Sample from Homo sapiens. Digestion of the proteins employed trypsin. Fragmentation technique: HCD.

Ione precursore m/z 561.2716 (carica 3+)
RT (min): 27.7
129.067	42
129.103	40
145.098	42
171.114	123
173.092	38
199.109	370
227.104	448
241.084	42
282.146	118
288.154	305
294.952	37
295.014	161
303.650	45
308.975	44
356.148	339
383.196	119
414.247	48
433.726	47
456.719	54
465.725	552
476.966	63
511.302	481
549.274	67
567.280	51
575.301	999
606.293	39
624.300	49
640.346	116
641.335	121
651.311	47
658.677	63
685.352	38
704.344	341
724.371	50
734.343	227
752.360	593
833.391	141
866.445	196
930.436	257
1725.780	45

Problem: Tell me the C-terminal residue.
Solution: Residue: arginine (R).

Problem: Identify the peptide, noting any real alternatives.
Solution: TPPSPSGQPEEPGM(+15.99)VR
Posterior probability: 99%
Next best: none in contention

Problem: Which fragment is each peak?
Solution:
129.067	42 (?)
129.103	40 (?)
145.098	42 (?)
171.114	123 (a(2))
173.092	38 (?)
199.109	370 (b(2))
227.104	448 (PE internal)
241.084	42 (?)
282.146	118 (PPS internal)
288.154	305 (y(5)^2)
294.952	37 (?)
295.014	161 (?)
303.650	45 (?)
308.975	44 (?)
356.148	339 (PEE internal)
383.196	119 (b(4))
414.247	48 (y(4)-64)
433.726	47 (y(8)-64^2)
456.719	54 (y(8)-18^2)
465.725	552 (y(8)^2)
476.966	63 (?)
511.302	481 (y(5)-64)
549.274	67 (b(6)-18)
567.280	51 (b(6))
575.301	999 (y(5))
606.293	39 (b(7)-18)
624.300	49 (b(7))
640.346	116 (y(6)-64)
641.335	121 (?)
651.311	47 (?)
658.677	63 (?)
685.352	38 (?)
704.344	341 (y(6))
724.371	50 (a(8))
734.343	227 (b(8)-18)
752.360	593 (b(8))
833.391	141 (y(7))
866.445	196 (y(8)-64)
930.436	257 (y(8))
1725.780	45 (?)

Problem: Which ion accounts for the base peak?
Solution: The annotation at m/z 575.301 is y(5), which stands for the last 5 residues (PGMVR), charge 1+.

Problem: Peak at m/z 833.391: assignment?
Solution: The ion y(7) gives the peak at m/z 833.391; it corresponds to the last 7 residues (EEPGMVR), charge 1+.